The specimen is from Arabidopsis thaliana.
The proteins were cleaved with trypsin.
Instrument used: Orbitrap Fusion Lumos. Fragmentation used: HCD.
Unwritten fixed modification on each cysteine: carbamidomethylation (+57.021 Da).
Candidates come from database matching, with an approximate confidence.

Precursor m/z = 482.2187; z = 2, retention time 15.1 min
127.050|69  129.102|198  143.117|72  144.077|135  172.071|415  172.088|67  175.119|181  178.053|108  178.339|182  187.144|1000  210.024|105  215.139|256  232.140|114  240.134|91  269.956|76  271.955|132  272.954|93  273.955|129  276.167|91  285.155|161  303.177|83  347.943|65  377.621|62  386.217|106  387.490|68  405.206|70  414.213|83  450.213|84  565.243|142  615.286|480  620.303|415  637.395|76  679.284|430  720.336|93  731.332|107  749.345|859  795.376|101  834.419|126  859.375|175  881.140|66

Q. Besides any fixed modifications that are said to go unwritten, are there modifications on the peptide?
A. Yes, it carries oxidation on M6.

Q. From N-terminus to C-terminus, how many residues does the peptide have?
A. It has 9 residues.

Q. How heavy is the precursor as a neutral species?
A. The calculation (m/z − 1.00728) × 2 returns 962.423 Da.

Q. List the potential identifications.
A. NGINDM(+15.99)AGR [0.99]

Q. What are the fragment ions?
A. 144.077 (a2), 172.071 (b2), 175.119 (y1), 232.140 (y2), 285.155 (b3), 303.177 (y3), 386.217 (y4-CH4SO), 450.213 (y4), 565.243 (y5), 615.286 (y6-CH4SO), 679.284 (y6)

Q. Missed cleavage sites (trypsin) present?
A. No, none.

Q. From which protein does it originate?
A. Calcium-transporting ATPase 8, plasma membrane-type (ACA8, Q9LF79), residues 631 to 639; number of other genes with the same peptide: 3.

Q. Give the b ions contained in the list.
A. b2 and b3.

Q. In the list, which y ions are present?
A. y1, y2, y3, y4, y5 and y6.